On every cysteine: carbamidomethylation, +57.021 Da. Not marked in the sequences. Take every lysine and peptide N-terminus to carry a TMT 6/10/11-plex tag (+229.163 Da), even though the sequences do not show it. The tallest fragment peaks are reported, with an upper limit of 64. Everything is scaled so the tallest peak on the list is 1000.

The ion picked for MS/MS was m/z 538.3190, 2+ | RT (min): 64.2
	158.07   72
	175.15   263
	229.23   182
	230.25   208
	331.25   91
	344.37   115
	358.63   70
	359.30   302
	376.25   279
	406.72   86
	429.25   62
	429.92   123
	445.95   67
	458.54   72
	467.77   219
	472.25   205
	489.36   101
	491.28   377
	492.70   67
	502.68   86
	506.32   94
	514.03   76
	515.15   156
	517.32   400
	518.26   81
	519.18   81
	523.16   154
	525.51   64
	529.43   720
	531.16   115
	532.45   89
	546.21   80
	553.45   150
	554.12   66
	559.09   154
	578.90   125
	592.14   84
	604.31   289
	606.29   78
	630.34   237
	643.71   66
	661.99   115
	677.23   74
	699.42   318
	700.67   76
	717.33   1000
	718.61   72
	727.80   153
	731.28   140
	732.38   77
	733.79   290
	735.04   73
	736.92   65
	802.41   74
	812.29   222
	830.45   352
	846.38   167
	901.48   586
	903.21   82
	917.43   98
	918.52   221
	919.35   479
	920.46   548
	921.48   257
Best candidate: ELSASIAR
Probability correct: 0.95
Modifications: only the fixed ones
Calculated monoisotopic mass: 1074.6236 Da
Error: -0.2 ppm
Intensity explained: 42%
Species: Paratrimastix pyriformis
Observed mass: 1074.623 Da
Peak labels: {"y_1-NH3": 158.07, "y_1": 175.15, "a_1": 331.25, "y_3 or y_7(2+)": 359.30, "y_4-NH3": 429.25, "b_2": 472.25, "y_5": 517.32, "y_5 M+1": 518.26, "p-H2O(2+)": 529.43, "y_6": 604.31, "b_4": 630.34, "b_5-H2O or y_7-H2O": 699.42, "y_7 or b_5": 717.33, "a_6": 802.41, "b_6": 830.45, "b_7": 901.48}

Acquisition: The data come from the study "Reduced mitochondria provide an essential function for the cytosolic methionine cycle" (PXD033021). Sample organism: Paratrimastix pyriformis. The proteins had been digested by trypsin. Run on Orbitrap Fusion, fragmented with CID. Expect fragment mass errors of up to 0.5 m/z.